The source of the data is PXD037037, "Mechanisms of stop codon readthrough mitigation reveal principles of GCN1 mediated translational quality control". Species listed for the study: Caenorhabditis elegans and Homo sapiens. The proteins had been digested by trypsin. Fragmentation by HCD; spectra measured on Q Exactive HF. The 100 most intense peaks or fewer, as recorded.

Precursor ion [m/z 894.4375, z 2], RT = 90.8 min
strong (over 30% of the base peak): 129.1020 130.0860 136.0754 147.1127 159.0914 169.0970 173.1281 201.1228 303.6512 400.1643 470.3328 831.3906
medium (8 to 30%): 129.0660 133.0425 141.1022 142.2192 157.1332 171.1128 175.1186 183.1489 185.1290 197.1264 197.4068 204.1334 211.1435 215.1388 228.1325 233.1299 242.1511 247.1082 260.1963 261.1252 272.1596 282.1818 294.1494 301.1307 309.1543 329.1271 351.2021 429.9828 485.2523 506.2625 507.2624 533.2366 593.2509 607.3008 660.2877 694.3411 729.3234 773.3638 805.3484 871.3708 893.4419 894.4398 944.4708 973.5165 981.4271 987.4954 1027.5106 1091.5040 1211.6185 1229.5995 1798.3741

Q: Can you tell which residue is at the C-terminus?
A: K (lysine).

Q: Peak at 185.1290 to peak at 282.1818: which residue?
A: A residue mass of 97.0528, that of proline (P), matches the observed gap of 97.0528.

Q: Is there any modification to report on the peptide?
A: Affirmative: carbamidomethylation on C5 and oxidation on M8.

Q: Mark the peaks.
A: 147.1127 [y1], 204.1334 [y2], 351.2021 [y3], 831.3906 [y7], 944.4708 [y8], 1091.5040 [y9], 185.1290 [b2], 282.1818 [b3], 129.1020 [y1-H2O], 130.0860 [y1-NH3], 1027.5106 [y9-CH4SO], 157.1332 [a2], 894.4398 [precursor²⁺], 329.1271 [int PAC[+57.0215]], 400.1643 [int APAC[+57.0215]], 660.2877 [int PAC[+57.0215]AIM[+15.9949]], 133.0425 [immonium C(cam)], 136.0754 [immonium Y]

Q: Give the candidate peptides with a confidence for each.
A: IAPAC[+57.0215]AIM[+15.9949]ISTYEFGK
Confidence: 99%
Lower-ranked matches: none close

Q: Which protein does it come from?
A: Mitochondrial glutathione transporter SLC25A40 (SLC25A40, Q8TBP6, Homo sapiens), residues 310 to 325.